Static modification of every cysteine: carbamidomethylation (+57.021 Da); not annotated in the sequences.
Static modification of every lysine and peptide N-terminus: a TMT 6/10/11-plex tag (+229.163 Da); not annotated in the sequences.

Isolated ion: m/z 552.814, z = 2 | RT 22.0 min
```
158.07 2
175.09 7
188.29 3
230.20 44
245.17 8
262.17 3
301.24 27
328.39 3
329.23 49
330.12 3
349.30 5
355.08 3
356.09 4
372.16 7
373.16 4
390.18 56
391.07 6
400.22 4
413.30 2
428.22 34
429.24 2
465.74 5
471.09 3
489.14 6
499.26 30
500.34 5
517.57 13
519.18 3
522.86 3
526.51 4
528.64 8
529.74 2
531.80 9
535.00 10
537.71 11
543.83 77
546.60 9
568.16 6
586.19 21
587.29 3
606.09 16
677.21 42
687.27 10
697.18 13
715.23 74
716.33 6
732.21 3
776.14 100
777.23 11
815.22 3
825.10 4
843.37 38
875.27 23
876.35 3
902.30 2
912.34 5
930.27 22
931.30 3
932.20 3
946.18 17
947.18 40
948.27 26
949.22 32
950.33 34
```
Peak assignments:
y(1): 175.09
y(2): 262.17
y(3): 390.18
y(4): 519.18
y(5): 606.09
y(6): 677.21
y(7): 776.14
b(1): 329.23
b(2): 428.22
b(3): 499.26
b(4): 586.19
b(5): 715.23
b(6): 843.37
b(7): 930.27
y(1)-NH3: 158.07
y(3)-H2O: 372.16
b(4)-H2O: 568.16
b(5)-H2O: 697.18
b(7)-H2O: 912.34
a(1): 301.24
a(2): 400.22
a(5): 687.27
parent-H2O++: 543.83
y(3) 13C: 391.07
b(2) 13C: 429.24
b(3) 13C: 500.34
b(4) 13C: 587.29
b(5) 13C: 716.33
y(7) 13C: 777.23
b(7) 13C: 931.30
Matches:
#1 VVASEQSR - 99%
Modified residues: only the fixed ones | Explained intensity: 66% | Cleavages seen: 7 of 7 | Organism: Mus musculus

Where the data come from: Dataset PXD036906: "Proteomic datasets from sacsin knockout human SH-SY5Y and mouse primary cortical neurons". Species sampled: Mus musculus. Proteins were digested with trypsin. MS2 fragmentation method: CID. Fragment masses are of low resolution, good to about 0.5 m/z.